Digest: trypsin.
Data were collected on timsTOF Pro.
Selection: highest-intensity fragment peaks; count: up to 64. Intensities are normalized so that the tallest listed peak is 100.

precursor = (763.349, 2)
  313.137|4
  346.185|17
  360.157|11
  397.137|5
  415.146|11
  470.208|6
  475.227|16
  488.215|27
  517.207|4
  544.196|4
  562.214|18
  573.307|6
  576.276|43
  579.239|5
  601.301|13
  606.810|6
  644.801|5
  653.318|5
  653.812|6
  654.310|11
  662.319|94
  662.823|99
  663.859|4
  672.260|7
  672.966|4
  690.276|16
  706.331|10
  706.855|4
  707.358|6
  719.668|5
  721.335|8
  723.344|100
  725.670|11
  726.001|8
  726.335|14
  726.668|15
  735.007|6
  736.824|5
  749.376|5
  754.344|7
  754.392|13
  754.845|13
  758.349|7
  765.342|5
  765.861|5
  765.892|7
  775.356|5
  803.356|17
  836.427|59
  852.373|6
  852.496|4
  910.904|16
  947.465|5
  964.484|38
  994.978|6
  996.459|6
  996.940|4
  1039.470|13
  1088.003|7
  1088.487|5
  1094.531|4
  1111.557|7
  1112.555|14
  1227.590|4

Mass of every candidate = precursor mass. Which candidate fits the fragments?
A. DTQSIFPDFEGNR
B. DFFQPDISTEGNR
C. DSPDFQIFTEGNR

Best fit: C

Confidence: almost certain
Fragment ions: y3 346.185, y4 475.227, y5 576.276, y6 723.344, y7 836.427, y8 964.484, y9 1111.557, y11++ 662.319, b4 415.146, b5 562.214, b6 690.276, b7 803.356, y8-NH3 947.465, y9-NH3 1094.531, y11-H2O++ 653.318, y11-NH3++ 653.812, b4-H2O 397.137, b6-H2O 672.260, prec-H2O++ 754.344, prec-NH3++ 754.845, int(PDF) 360.157, int(PDFQ) 488.215, int(PDFQI) 601.301, y11++ isotope 662.823